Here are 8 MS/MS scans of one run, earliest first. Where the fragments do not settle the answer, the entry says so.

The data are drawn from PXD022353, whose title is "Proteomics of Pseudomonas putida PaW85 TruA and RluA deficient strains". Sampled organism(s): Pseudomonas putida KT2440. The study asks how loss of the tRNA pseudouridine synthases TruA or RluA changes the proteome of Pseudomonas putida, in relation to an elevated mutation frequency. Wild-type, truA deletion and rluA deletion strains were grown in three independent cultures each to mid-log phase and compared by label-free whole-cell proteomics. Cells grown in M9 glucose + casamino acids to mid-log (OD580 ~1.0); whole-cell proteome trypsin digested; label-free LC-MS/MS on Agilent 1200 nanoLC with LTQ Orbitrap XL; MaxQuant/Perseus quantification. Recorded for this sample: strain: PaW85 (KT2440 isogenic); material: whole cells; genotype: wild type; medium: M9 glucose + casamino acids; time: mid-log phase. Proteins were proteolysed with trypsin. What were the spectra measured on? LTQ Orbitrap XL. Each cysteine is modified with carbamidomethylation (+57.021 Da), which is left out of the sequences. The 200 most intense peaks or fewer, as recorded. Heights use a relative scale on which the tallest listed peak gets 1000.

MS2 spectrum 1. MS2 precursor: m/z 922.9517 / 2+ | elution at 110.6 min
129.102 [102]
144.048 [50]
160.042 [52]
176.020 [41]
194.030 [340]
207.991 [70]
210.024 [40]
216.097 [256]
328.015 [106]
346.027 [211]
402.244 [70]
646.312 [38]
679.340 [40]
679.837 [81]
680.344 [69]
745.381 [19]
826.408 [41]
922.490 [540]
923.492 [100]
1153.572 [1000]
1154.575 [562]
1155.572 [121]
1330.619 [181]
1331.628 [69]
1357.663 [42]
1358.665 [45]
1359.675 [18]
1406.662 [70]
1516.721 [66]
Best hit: SQISVGDNAEVVEN(deam)NLR
Match probability: 0.85
Could also be: none of these (0.15)
Theoretical neutral mass: 1843.8912 Da | Error: -1.3 ppm | Intensity explained: 16% | Bonds covered: 6 of 16 | Order not shown by the fragments: S1-Q2, S4-V5, G6-V11, E13-N14, N15-R17
Labelled peaks:
216.097  b2
1330.619  y12
402.244  y3
1331.628  y12 isotope
1516.721  y14
646.312  y5
745.381  y6

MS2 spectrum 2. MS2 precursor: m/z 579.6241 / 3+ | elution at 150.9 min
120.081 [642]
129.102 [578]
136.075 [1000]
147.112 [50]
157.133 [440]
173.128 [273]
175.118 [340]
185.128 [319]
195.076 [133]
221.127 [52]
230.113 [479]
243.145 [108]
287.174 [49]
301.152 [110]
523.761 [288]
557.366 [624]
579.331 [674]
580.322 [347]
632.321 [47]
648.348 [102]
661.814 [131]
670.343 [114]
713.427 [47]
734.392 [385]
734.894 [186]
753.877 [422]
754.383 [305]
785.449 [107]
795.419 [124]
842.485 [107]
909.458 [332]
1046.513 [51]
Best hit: TQALFEHNFTCIVR selected as M+1
Match probability: 0.99
Theoretical neutral mass: 1734.8512 Da | Intensity explained: 46% | Bonds covered: 8 of 13 | Order not shown by the fragments: T1-Q2, F5-E6, T10-V13
Labelled peaks:
120.081  immonium F
230.113  b2
157.133  int(AL-CO)
753.877  y12²⁺
175.118  y1
909.458  y7
185.128  int(AL)
754.383  y12²⁺ isotope
523.761  y8²⁺
661.814  y10²⁺
795.419  y6
301.152  b3
648.348  y5
1046.513  y8

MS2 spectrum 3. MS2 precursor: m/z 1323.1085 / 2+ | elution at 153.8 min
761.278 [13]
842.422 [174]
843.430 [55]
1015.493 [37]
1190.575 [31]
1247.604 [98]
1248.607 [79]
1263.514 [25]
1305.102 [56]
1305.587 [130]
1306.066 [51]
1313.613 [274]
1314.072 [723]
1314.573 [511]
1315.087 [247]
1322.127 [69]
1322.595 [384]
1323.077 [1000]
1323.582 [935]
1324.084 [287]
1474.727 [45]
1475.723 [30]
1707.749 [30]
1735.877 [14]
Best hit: QGANEDYMFLNLGPNHPSAHGAFR selected as M+2
Match probability: 0.35
Could also be: QGAN(deam)EDYMFLNLGPNHPSAHGAFR selected as M+1 (0.15); QGANEDYMFLN(deam)LGPNHPSAHGAFR selected as M+1 (0.05); none of these (0.45)
A deamidated peptide is hard to tell from a heavier isotope of the unmodified one.
Labelled peaks, assuming the first:
1313.613  precursor-NH3²⁺
842.422  y8
1247.604  y12
1248.607  y12 isotope
843.430  y8 isotope
1474.727  y14
1190.575  y11
1475.723  y14 isotope
761.278  b7-NH3

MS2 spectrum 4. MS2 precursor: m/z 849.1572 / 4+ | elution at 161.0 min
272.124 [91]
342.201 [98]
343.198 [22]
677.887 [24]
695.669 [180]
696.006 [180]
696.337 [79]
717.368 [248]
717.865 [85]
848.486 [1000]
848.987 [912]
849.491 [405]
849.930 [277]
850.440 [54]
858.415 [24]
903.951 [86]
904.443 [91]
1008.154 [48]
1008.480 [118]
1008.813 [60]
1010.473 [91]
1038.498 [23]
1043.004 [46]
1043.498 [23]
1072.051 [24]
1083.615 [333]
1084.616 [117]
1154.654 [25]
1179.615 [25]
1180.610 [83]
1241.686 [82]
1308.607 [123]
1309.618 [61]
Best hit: VDGVYTADPFKDPHAEKFDHLTYDEVLDR selected as M+1
Match probability: 0.60
Could also be: none of these (0.40)
Labelled peaks:
695.669  y17³⁺
696.006  y17³⁺ isotope
1308.607  b12
1008.480  y25³⁺ isotope
342.201  int(EVL)
272.124  b3
1010.473  y8
696.337  y17³⁺ 2nd isotope
1309.618  b12 isotope
1008.813  y25³⁺ 2nd isotope
1008.154  y25³⁺
1043.004  y17²⁺
1043.498  y17²⁺ isotope

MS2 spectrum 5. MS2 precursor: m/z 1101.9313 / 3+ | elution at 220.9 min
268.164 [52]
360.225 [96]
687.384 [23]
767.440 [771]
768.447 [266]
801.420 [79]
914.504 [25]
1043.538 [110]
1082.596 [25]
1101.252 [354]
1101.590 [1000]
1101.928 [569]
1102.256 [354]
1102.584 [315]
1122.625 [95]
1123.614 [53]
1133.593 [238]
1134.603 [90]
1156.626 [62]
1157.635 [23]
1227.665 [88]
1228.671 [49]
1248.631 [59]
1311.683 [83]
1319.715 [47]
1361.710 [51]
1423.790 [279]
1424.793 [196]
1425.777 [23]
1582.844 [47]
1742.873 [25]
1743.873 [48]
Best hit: AVDISHLTIATPVAVSSTNPVALELNGAEAIAR selected as M+3
Match probability: 0.70
Could also be: AVDISHLTIATPVAVSSTN(deam)PVALELNGAEAIAR selected as M+2 (0.20)
A deamidated peptide is hard to tell from a heavier isotope of the unmodified one.
Labelled peaks, assuming the first:
1423.790  y14
1424.793  y14 isotope
1043.538  y10
1122.625  b11
1227.665  y12
801.420  y8
1156.626  y11
268.164  int(PVA)
1228.671  y12 isotope
914.504  y9
687.384  y7
1157.635  y11 isotope

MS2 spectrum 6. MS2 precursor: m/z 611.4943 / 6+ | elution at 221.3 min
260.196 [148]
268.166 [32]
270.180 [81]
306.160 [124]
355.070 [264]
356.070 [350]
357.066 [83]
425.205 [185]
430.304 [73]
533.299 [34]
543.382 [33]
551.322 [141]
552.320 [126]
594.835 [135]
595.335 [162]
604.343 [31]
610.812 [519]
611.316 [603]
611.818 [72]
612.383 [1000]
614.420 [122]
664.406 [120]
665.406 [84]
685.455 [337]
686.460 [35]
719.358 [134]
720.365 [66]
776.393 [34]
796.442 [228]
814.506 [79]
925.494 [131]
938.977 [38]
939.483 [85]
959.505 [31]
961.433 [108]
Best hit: AVVVLDENDKVLHSELVGEIADEPNYEAALAVLK selected as M+1
Match probability: 0.85
Could also be: none of these (0.15)
Theoretical neutral mass: 3661.9091 Da | Intensity explained: 21% | Bonds covered: 9 of 33 | Order not shown by the fragments: A1-V3, V4-G18, E19-E23, P24-Y26, A31-V32, L33-K34
Labelled peaks:
685.455  y7
595.335  y11²⁺ isotope
260.196  y2
594.835  y11²⁺
614.420  y6
270.180  b3
814.506  y8
430.304  y4
686.460  y7 isotope
543.382  y5
959.505  b18²⁺

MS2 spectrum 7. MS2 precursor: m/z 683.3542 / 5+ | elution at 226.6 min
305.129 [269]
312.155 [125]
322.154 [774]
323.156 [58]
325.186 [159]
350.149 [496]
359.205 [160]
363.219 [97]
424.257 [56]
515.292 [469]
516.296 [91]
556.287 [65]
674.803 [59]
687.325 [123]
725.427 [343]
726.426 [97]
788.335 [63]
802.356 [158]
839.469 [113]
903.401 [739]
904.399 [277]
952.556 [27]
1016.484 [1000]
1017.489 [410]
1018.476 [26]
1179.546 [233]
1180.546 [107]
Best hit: GVVSVIMPVEDMPHDANGTPVDVVLNPLGVPSR selected as M+2
Match probability: 0.40
Could also be: GVVSVIMPVEDMPHDAN(deam)GTPVDVVLNPLGVPSR selected as M+1 (0.20); none of these (0.40)
A deamidated peptide is hard to tell from a heavier isotope of the unmodified one.
Labelled peaks, assuming the first:
515.292  y5
725.427  y7
359.205  y3
325.186  b4-H2O
312.155  int(PVD)
839.469  y8
363.219  y7²⁺
726.426  y7 isotope
516.296  y5 isotope
424.257  b5-H2O
952.556  y9

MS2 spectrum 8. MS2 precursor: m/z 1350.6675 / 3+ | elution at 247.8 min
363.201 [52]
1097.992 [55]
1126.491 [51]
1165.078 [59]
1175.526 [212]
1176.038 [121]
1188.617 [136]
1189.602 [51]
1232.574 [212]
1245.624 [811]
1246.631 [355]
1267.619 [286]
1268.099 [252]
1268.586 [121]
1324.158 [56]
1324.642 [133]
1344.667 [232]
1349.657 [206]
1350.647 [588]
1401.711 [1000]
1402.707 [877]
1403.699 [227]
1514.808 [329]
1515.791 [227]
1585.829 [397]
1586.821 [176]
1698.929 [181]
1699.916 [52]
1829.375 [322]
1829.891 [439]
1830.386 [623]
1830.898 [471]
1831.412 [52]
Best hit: GVAYPDTCVGTDSHTPHVDALGVIAIGVGGLEAENVMLGR selected as M+2
Match probability: 0.60
Could also be: none of these (0.40)
Labelled peaks:
1401.711  y14
1402.707  y14 isotope
1245.624  y12
1830.386  y36²⁺ 2nd isotope
1830.898  y36²⁺ 3rd isotope
1829.891  y36²⁺ isotope
1585.829  y16
1246.631  y12 isotope
1514.808  y15
1829.375  y36²⁺
1267.619  b25²⁺
1403.699  y14 2nd isotope
1175.526  b23²⁺
1698.929  y17
1586.821  y16 isotope
1188.617  y11
1176.038  b23²⁺ isotope
1324.158  b26²⁺